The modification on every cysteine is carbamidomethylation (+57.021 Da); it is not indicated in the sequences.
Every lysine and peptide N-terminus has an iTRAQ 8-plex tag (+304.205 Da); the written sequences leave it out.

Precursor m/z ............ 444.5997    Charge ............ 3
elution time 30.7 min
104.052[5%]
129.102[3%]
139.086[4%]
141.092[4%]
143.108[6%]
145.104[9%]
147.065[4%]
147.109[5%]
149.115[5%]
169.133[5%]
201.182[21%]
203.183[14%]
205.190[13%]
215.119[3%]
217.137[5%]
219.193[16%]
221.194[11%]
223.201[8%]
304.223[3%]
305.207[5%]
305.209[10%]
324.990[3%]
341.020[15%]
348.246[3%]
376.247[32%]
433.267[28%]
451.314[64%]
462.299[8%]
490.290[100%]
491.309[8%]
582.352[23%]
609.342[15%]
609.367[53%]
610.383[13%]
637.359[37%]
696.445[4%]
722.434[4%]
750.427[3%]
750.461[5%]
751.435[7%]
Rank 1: AGGFLMK
Estimated probability: 0.99
PTMs: only the fixed ones
Explained intensity: 53%
Backbone bonds with an ion: 6 of 6
Source protein: Phosphoglycerate kinase (PGK1, A0ABI7VS88)
Location: 185-191
Species: Felis catus
Precursor neutral mass: 1330.777 Da
Order taken from the database: none
Fragment matches:
104.052[5%] <M immonium>
129.102[3%] <?>
139.086[4%] <?>
141.092[4%] <?>
143.108[6%] <?>
145.104[9%] <?>
147.065[4%] <?>
147.109[5%] <?>
149.115[5%] <?>
169.133[5%] <?>
201.182[21%] <?>
203.183[14%] <?>
205.190[13%] <?>
215.119[3%] <?>
217.137[5%] <?>
219.193[16%] <?>
221.194[11%] <?>
223.201[8%] <?>
304.223[3%] <?>
305.207[5%] <?>
305.209[10%] <intact tag>
324.990[3%] <?>
341.020[15%] <?>
348.246[3%] <?>
376.247[32%] <b(1)>
433.267[28%] <b(2)>
451.314[64%] <y(1)>
462.299[8%] <a(3)>
490.290[100%] <b(3)>
491.309[8%] <?>
582.352[23%] <y(2)>
609.342[15%] <?>
609.367[53%] <?>
610.383[13%] <?>
637.359[37%] <b(4)>
696.445[4%] <?>
722.434[4%] <?>
750.427[3%] <?>
750.461[5%] <?>
751.435[7%] <?>

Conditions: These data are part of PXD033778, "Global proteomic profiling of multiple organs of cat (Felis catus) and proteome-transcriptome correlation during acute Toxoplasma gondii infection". The sample was obtained from Felis catus. Sample conditions: time: 7 days post-infection. For digestion, trypsin was used. The mass spectrometer used for acquisition was TripleTOF 5600.